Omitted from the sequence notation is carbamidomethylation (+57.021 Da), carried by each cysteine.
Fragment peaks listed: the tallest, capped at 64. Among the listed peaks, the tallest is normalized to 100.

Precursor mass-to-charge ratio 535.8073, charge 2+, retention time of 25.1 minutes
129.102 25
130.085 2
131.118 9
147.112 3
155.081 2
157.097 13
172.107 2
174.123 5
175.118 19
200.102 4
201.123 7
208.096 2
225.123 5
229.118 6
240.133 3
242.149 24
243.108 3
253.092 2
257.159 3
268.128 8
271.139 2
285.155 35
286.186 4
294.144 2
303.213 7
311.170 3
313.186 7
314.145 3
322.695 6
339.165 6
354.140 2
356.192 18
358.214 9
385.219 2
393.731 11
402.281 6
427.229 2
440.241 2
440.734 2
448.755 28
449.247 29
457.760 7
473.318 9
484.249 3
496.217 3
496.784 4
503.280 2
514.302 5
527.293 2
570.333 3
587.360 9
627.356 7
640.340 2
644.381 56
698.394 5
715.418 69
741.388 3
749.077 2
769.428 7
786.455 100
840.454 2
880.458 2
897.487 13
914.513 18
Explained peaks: 129.102 -> a1, 157.097 -> b1, 172.107 -> int QA-28, 175.118 -> y1, 200.102 -> int QA, 243.108 -> int AGN, 257.159 -> a2, 268.128 -> b2-17, 271.139 -> int QAA, 285.155 -> b2, 286.186 -> y2-17, 303.213 -> y2, 314.145 -> int AAGN, 322.695 -> y6(2+), 339.165 -> b3-17, 356.192 -> b3, 358.214 -> y7(2+), 385.219 -> y8-17(2+), 393.731 -> y8(2+), 402.281 -> y3, 427.229 -> b4, 449.247 -> y9-17(2+), 457.760 -> y9(2+), 473.318 -> y4, 484.249 -> b5, 527.293 -> prec-17(2+), 570.333 -> y5-17, 587.360 -> y5, 627.356 -> y6-17, 644.381 -> y6, 698.394 -> y7-17, 715.418 -> y7, 769.428 -> y8-17, 786.455 -> y8, 897.487 -> y9-17, 914.513 -> y9
What it could be:
#1 [+43.0058]-LQAAGNAVKR (99%)
Mods: carbamylation on the N-terminus
Chemical formula: C44H79N17O14
Error: +0.8 ppm
Backbone bonds with an ion: 9 of 9
Measured neutral mass: 1069.600 Da
Order not shown by the fragments: none

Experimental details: Sample from Homo sapiens. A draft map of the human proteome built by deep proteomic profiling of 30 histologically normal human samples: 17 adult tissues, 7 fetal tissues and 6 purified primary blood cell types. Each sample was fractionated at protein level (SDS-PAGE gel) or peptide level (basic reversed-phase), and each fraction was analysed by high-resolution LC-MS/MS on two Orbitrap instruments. Recorded for this sample: clinical group: histologically normal; time: fetal; material: testis; extract: basic reversed-phase peptide fractionation; method: basic reversed-phase fractionation, LTQ Orbitrap Elite; fraction: 27. The proteins were cleaved with trypsin. Frag. method: HCD.